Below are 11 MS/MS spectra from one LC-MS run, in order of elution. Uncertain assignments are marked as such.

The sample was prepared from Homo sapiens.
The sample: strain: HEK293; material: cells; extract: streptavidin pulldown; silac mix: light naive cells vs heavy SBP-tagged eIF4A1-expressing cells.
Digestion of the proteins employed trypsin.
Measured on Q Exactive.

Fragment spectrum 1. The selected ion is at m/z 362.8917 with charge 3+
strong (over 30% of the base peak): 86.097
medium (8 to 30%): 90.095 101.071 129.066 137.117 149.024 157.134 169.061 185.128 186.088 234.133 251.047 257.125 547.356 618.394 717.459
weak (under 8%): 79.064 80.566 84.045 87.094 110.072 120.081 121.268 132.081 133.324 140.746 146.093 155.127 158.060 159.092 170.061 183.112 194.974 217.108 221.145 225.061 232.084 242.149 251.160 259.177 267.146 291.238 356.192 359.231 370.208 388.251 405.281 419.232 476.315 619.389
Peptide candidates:
  IAGQVAAANK[Label:13C(6)15N(2)]K[Label:13C(6)15N(2)] 0.99
Ions assigned: imm Q-17 84.05, imm L/I 86.10, imm Q 101.07, int AG 129.07, y1-18 137.12, y1 155.13, a2 157.13, b2 185.13, int GQ 186.09, b3 242.15, int NK[Label:13C(6)15N(2)] 251.16, int AGQ 257.13, y2 291.24, int AGQV 356.19, y7^2 359.23, b4 370.21, y3-17 388.25, y3 405.28, y4 476.32, y5 547.36, y6 618.39, y7 717.46

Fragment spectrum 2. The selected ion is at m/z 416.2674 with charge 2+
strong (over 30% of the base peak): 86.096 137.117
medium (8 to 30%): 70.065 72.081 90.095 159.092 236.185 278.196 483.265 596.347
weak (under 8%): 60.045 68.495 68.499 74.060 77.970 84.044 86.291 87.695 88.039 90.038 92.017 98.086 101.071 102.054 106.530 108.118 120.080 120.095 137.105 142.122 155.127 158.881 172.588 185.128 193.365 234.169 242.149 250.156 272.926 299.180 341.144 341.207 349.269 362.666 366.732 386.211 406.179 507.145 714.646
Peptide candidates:
  VK[Label:13C(6)15N(2)]LPSGSK[Label:13C(6)15N(2)] 0.99
Ions assigned: imm S 60.05, imm P 70.07, imm V 72.08, imm L/I 86.10, y1-18 137.12, y1 155.13, b2 236.19, y3 299.18, b3 349.27, y7^2 366.73, y4 386.21, y5 483.27, y6 596.35

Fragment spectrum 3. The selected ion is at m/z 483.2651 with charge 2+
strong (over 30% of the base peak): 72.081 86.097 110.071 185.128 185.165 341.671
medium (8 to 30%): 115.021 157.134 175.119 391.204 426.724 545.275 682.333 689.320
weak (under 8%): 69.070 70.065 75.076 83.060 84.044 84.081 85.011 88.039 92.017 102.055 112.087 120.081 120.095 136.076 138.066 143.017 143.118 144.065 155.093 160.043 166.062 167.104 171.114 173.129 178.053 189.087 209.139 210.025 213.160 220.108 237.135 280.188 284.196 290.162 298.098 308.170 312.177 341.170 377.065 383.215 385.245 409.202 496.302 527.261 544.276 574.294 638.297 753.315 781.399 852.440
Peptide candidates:
  IAVHC[Carbamidomethyl]TVR[Label:13C(6)15N(4)] 0.99
Ions assigned: imm V 72.08, imm L/I 86.10, imm H 110.07, int AV-28 143.12, a2 157.13, int AV 171.11, b2 185.13, int VH-28 209.14, int VH 237.14, b3 284.20, int HC[Carbamidomethyl] 298.10, int AVH 308.17, b6^2 341.67, y3 385.25, b7^2 391.20, y7^2 426.72, y4-18 527.26, y4 545.28, b6 682.33, b7 781.40, y7 852.44

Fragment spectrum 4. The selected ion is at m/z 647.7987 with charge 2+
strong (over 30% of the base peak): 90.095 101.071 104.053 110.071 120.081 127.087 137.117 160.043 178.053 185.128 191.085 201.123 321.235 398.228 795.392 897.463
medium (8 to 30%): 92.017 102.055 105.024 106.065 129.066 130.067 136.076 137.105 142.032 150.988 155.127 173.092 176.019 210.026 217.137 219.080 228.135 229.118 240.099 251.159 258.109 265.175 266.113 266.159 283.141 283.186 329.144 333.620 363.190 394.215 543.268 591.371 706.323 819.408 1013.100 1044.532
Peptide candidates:
  M[Oxidation]AQELYMEQK[Label:13C(6)15N(2)] 0.90
Ions assigned: imm Q 101.07, imm E 102.06, imm M 104.05, imm Y 136.08, y1-18 137.12, y1 155.13, a2 191.09, b2 219.08, y2-18 265.18, y2-17 266.16, b3-64 283.14, y2 283.19, int AQE 329.14, y3-18 394.22, y4 543.27, y5 706.32, y6 819.41

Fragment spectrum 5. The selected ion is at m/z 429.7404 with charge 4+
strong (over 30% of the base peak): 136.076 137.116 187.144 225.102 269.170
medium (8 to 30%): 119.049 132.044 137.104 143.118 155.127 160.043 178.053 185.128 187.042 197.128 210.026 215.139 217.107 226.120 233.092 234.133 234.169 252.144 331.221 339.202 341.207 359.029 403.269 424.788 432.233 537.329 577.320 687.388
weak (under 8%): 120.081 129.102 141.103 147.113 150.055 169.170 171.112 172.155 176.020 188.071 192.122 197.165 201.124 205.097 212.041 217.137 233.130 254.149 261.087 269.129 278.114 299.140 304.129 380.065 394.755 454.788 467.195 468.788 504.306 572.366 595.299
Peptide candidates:
  K[Label:13C(6)15N(2)]PPK[Label:13C(6)15N(2)]PQLMANYYNK[Label:13C(6)15N(2)] 0.99
Ions assigned: imm Y 136.08, y1-18 137.12, y1 155.13, b2 234.17, y2-17 252.14, y2 269.17, b3 331.22, int PQL 339.20, b7-17^2 394.76, b7^2 403.27, y3 432.23, b8^2 468.79, b9^2 504.31, int PK[Label:13C(6)15N(2)]PQL 572.37, y4 595.30

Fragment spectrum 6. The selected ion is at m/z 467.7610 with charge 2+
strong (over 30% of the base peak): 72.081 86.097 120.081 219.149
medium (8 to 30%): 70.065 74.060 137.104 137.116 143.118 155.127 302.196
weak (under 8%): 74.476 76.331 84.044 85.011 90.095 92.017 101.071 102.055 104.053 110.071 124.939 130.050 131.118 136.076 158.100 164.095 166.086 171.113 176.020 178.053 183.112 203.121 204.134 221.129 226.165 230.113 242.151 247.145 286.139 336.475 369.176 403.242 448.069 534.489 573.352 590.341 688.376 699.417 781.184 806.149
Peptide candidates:
  FVDGLTFK[Label:13C(6)15N(2)] 0.55
Ions assigned: imm V 72.08, imm T 74.06, imm L/I 86.10, imm F 120.08, y1-18 137.12, int GL-28 143.12, y1 155.13, int GL 171.11, a2 219.15, b2 247.15, int DGL 286.14, y2 302.20, y3 403.24, y5 573.35, y6 688.38

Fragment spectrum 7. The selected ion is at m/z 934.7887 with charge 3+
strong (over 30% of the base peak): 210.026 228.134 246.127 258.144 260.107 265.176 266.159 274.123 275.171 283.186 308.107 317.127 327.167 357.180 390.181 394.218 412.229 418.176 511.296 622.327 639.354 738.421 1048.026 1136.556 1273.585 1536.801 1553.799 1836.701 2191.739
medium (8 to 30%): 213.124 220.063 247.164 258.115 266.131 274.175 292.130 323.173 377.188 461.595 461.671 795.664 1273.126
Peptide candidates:
  TGVC[Carbamidomethyl]IC[Carbamidomethyl]FYQHK[Label:13C(6)15N(2)]EEYQLVQVEQK[Label:13C(6)15N(2)] 0.90
Ions assigned: int VQ 228.13, int C[Carbamidomethyl]I-28 246.13, b3 258.14, int VC[Carbamidomethyl] 260.11, y2-18 265.18, y2-17 266.16, int C[Carbamidomethyl]I 274.12, int HK[Label:13C(6)15N(2)] 274.18, y2 283.19, int YQ 292.13, int C[Carbamidomethyl]F 308.11, int GVC[Carbamidomethyl] 317.13, int QVE 357.18, a4 390.18, y3-18 394.22, y3 412.23, b4 418.18, y4 511.30, y5-17 622.33, y5 639.35, y6 738.42, y16-17^2 1048.03, y17^2 1136.56, y19^2 1273.13

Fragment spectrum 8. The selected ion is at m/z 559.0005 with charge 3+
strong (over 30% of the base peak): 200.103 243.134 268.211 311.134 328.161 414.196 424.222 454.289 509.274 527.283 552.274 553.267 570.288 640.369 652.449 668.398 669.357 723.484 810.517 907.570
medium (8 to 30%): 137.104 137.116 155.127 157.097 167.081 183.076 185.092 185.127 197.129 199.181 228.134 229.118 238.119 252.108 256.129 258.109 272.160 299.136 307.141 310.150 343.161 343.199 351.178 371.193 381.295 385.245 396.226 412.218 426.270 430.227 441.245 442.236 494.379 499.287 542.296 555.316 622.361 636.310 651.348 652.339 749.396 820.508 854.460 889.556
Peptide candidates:
  QAQIEVVPSASALIIK[Label:13C(6)15N(2)] 0.99
Ions assigned: y1-18 137.12, y1 155.13, int PS-28 157.10, int PS-18 167.08, b2-17 183.08, int PS 185.09, int AL 185.13, int VP 197.13, b2 200.10, int EV 229.12, int PSA-18 238.12, int IE 243.13, int PSA 256.13, y2 268.21, int SAL 272.16, b3-18 310.15, b3-17 311.13, b3 328.16, int PSAS 343.16, int ASAL 343.20, int QIE 371.19, y3 381.30, int SALI 385.25, int PSASA 414.20, b4-17 424.22, b4 441.25, y9^2 454.29, y4 494.38, int PSASAL 527.28, a5 542.30, b5-18 552.27, b5 570.29, b6-18 651.35, y6 652.45, b6 669.36, y7 723.48, y8 810.52, y9-18 889.56, y9 907.57

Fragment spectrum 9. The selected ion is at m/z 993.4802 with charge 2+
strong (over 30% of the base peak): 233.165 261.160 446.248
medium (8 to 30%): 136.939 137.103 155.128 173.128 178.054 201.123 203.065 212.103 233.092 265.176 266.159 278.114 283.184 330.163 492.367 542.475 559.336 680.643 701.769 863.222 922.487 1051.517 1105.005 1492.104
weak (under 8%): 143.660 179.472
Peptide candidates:
  LFLSDGNTSEFTDIYQK[Label:13C(6)15N(2)] 0.90
Ions assigned: y1 155.13, int LS-28 173.13, int LS 201.12, int SD 203.07, a2 233.17, b2 261.16, y2-18 265.18, y2-17 266.16, y2 283.18, y3 446.25, y4 559.34, y7 922.49, y8 1051.52

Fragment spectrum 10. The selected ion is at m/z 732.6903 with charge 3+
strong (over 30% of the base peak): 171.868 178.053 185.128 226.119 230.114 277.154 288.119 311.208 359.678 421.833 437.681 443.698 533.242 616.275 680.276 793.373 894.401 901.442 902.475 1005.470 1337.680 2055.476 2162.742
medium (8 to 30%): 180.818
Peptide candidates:
  TQGNVFATDAILATLM[Oxidation]SC[Carbamidomethyl]TR[Label:13C(6)15N(4)] 0.90
Ions assigned: y1 185.13, b2 230.11, int ATD 288.12, y4 533.24, y5-64 616.28, y5 680.28, y7 894.40, y8-64 901.44, b10 1005.47

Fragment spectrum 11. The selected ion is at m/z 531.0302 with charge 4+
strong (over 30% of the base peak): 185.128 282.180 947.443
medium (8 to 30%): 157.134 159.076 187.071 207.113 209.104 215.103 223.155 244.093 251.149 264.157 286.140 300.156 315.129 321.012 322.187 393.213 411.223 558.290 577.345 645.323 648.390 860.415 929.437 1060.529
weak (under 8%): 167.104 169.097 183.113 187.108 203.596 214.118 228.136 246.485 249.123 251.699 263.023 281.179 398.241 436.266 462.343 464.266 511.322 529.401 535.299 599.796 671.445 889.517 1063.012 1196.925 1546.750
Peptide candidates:
  GAVDALAAALAHISGASSFEPR[Label:13C(6)15N(4)] 0.90
Ions assigned: int AS 159.08, y1 185.13, int DA 187.07, int VD-28 187.11, int AH 209.10, int AAA 214.12, int VD 215.10, int HI-28 223.16, b3 228.14, int HI 251.15, y2 282.18, int AVD 286.14, int DAL 300.16, int LAH 322.19, y3-18 393.21, y3 411.22, y4 558.29, y5 645.32, y8 860.42, y9-18 929.44, y9 947.44, y10 1060.53